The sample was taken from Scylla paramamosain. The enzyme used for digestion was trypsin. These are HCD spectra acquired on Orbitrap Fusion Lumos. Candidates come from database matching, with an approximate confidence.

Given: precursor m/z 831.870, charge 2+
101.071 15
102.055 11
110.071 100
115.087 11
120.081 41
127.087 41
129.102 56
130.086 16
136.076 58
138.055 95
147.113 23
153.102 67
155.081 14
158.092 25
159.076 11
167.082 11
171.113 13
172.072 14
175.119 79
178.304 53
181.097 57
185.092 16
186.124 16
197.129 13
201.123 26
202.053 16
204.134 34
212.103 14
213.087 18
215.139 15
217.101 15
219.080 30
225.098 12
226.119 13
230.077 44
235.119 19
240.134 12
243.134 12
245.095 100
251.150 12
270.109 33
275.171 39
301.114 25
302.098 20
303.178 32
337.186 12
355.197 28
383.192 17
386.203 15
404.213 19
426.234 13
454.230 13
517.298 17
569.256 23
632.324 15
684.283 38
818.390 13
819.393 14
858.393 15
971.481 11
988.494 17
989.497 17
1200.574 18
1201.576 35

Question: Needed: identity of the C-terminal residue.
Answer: That is lysine (K).

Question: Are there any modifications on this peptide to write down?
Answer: Yes, report oxidation on M2 and oxidation on M4.

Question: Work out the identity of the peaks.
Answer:
  147.113 y1
  204.134 y2
  275.171 y3
  404.213 y4
  517.298 y5
  632.324 y6
  818.390 y8
  988.494 y10
  1200.574 y12
  219.080 b2
  129.102 y1-H2O
  130.086 y1-NH3
  186.124 y2-H2O
  386.203 y4-H2O
  155.081 b2-CH4SO
  102.055 immonium E
  989.497 y10 iso1

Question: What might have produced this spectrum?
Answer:
1. AM(+15.99)PM(+15.99)PDGLADDIEAGK	99%

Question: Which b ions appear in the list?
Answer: b2.